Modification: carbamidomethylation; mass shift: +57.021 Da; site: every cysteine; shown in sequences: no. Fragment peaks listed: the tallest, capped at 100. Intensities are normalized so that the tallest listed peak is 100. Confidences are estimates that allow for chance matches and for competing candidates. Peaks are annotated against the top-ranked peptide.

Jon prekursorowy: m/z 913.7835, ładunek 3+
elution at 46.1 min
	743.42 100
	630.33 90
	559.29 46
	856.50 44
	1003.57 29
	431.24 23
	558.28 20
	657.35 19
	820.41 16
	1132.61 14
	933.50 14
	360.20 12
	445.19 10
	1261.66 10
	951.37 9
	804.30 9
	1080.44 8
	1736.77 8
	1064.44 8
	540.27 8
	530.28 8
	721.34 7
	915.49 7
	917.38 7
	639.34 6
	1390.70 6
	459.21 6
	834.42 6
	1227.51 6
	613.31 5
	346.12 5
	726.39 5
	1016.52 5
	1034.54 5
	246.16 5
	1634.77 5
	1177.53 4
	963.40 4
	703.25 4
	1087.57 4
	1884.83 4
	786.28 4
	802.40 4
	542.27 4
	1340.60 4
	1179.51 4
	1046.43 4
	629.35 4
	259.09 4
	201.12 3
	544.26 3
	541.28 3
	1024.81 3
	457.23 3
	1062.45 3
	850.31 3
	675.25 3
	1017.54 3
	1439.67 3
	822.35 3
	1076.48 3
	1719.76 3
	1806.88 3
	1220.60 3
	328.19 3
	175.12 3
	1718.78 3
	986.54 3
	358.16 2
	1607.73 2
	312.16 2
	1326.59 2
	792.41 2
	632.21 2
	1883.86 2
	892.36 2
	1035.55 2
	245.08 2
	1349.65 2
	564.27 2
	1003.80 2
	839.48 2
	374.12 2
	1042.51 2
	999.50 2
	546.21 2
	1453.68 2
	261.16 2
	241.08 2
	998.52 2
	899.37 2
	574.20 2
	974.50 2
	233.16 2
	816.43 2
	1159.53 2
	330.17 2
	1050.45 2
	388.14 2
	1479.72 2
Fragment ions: 175.12 (y1+ +R), 246.16 (y2+ +A), 360.20 (y3+ +N), 431.24 (y4+ +A), 559.29 (y5+ +Q), 630.33 (y6+ +A), 743.42 (y7+ +I), 856.50 (y8+ +I), 1003.57 (y9+ +F), 1132.61 (y10+ +E), 1261.66 (y11+ +E), 1390.70 (y12+ +E), 1634.77 (y14+ +DE), 201.12 (b2+ +VT), 330.17 (b3+ +E), 445.19 (b4+ +D), 558.28 (b5+ +I), 657.35 (b6+ +V), 820.41 (b7+ +Y), 933.50 (b8+ +L), 1034.54 (b9+ +T), 1220.60 (b11+ +AD), 1349.65 (b12+ +E), 1607.73 (b14+ +EE), 1736.77 (b15+ +E), 1883.86 (b16+ +F), 542.27 (y5-NH3+), 613.31 (y6-NH3+), 726.39 (y7-NH3+), 839.48 (y8-NH3+), 986.54 (y9-NH3+), 312.16 (b3-H2O+), 540.27 (b5-H2O+), 639.34 (b6-H2O+), 802.40 (b7-H2O+), 915.49 (b8-H2O+), 1016.52 (b9-H2O+), 1087.57 (b10-H2O+), 1718.78 (b15-H2O+), 530.28 (a5+), 629.35 (a6+), 792.41 (a7+), 233.16 (int. FI-CO), 241.08 (int. EE-H2O), 245.08 (int. ED), 259.09 (int. EE), 261.16 (int. FI), 328.19 (int. DIV), 346.12 (int. TED), 358.16 (int. EDI), 374.12 (int. DEE), 457.23 (int. EDIV), 459.21 (int. TEDI)
Possible identities:
#1 VTEDIVYLTADEEEEFIIAQANAR | almost certain, 99%
Molecular formula: C120H187N29O44 | Error: +0.0 ppm | Explained intensity: 78% | Taxon: Ferrimicrobium acidiphilum | Neutral mass: 2738.329 Da | Order not fixed by the main ion series: V1-T2

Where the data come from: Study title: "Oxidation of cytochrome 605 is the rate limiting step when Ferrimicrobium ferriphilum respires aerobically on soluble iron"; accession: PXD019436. organism=Ferrimicrobium acidiphilum DSM 19497. The sample: strain: DSM 19497; material: cells. Proteins were cut into peptides with trypsin. The mass spectrometer used was Orbitrap Fusion, with HCD as the fragmentation method.